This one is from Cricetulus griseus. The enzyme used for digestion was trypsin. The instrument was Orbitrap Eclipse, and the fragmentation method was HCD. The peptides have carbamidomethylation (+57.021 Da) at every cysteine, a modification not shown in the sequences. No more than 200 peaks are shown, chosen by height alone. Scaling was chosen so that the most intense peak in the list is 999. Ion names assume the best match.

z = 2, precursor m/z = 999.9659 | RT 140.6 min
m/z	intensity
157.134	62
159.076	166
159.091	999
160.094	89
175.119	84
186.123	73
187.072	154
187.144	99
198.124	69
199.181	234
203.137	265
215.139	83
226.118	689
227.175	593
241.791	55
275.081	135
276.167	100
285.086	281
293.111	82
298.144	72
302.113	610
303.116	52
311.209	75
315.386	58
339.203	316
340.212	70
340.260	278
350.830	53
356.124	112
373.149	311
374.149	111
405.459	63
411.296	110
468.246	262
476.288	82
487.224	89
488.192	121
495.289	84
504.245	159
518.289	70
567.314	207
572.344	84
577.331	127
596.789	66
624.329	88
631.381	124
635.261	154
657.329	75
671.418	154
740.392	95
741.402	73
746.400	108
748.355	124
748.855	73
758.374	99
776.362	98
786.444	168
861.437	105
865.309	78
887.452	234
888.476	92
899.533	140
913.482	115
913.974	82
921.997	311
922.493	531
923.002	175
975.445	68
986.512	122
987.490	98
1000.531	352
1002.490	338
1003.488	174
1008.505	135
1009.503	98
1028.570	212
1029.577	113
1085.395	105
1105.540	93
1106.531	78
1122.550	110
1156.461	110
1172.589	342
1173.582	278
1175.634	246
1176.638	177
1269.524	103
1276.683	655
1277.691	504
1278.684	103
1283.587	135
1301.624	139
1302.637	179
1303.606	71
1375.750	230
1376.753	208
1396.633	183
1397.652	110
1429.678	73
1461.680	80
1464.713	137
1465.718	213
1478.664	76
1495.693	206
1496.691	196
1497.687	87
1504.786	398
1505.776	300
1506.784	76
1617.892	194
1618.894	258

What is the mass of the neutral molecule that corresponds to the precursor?
It comes to 1997.917 Da, via (m/z − 1.00728) × 2.

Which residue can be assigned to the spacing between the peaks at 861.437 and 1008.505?
Gap of 147.068 observed, consistent with residue mass 147.068 for phenylalanine (F).

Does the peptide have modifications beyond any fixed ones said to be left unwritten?
No reportable modification.

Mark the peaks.
y2 +AL at 203.14 | y4 +WD at 504.25 | b2 +LL at 227.18 | b3 +L at 340.26 | b4 +A at 411.30 | b6 +GY at 631.38 | b7 +D at 746.40 | b8 +D at 861.44 | b9 +F at 1008.51 | b10 +N at 1122.55 | b12 +CN at 1396.63 | b13 +V at 1495.69 | b13-NH3 at 1478.66 | a2 at 199.18 | WDA internal at 373.15 | CNV internal at 374.15 | NCNV internal at 488.19 | immonium W at 159.09 | immonium W 13C at 160.09 | b9 13C at 1009.50 | b13 13C at 1496.69 | b13 13C2 at 1497.69

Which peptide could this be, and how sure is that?
LLLAGYDDFNCNVWDAL (confidence 0.99)

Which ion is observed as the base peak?
Peak m/z 159.091 -> immonium W: the immonium ion of tryptophan.

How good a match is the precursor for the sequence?
The m/z should be 999.9669 in theory, so the error is -1.0 ppm.

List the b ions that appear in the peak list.
b2, b3, b4, b6, b7, b8, b9, b10, b12 and b13.

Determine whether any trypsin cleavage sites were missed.
Zero.